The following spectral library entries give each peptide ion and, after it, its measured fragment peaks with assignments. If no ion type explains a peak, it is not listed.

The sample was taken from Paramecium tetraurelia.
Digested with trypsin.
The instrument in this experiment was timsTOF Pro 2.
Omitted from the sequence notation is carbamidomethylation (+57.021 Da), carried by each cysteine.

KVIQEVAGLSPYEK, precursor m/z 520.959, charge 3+
129.1022 39 y1-H2O
130.0860 6 y1-NH3
136.0753 66 Imm-Y
147.1124 9 y1
258.1439 10 y2-H2O
329.1780 5 AGLS internal
341.2541 7 b3
371.1917 9 IQE internal
390.1676 10 PYE internal
439.2162 8 y3
469.3123 8 b4
536.2690 100 y4
581.3234 10 b5-NH3
598.3561 75 b5
605.2860 6 y5-H2O
623.3017 58 y5
697.4225 22 b6
793.4000 54 y7
825.4738 8 b8
864.4373 51 y8
Estimated confidence: 99%

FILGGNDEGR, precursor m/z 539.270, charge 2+
84.0452 8 Imm-E-H2O
86.0970 93 Imm-L/I
120.0810 61 Imm-F
175.1187 11 y1
232.1383 6 y2
233.1646 82 a2
261.1596 30 b2
361.1805 10 y3
647.2757 13 y6
704.2963 58 y7
817.3789 100 y8
Estimated confidence: 99%